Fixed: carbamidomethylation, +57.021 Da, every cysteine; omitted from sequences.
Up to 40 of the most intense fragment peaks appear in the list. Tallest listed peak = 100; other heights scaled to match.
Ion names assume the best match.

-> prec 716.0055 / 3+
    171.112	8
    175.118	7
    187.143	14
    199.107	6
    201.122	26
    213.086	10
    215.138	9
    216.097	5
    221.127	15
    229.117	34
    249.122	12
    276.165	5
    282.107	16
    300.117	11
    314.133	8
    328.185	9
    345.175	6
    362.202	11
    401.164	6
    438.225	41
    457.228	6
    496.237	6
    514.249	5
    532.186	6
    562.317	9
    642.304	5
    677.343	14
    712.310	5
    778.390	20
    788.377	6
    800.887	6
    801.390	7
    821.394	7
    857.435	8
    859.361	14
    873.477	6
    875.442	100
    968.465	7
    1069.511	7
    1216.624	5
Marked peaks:
171.112	int. PT-CO
199.107	int. PT
201.122	a2
213.086	int. PD
216.097	int. QS
229.117	b2
282.107	int. PDS-H2O
300.117	int. PDS
314.133	int. PTD
328.185	b3
345.175	y3-NH3
362.202	y3
401.164	int. PTDS
438.225	y8²⁺
457.228	b4
496.237	b5-H2O
514.249	b5
562.317	y5
642.304	int. PTDSIQ
677.343	y6
712.310	b7-H2O
778.390	y7
857.435	y8-H2O
859.361	b8
875.442	y8
Peptide call: DLVEGSEEPDSIPTDSIQSK (99%)
Modified residues: none
Molecular formula: C89H144N22O39
Calculated monoisotopic mass: 2144.9961 Da
Cleavages seen: 10 of 19
Species: Sparus aurata

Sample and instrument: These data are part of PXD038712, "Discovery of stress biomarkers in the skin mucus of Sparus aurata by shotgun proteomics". The origin of the sample is Sparus aurata. Conditions of this sample: material: skin mucus; treatment: hypoxia. Proteins were proteolysed with trypsin. Instrument: Q Exactive.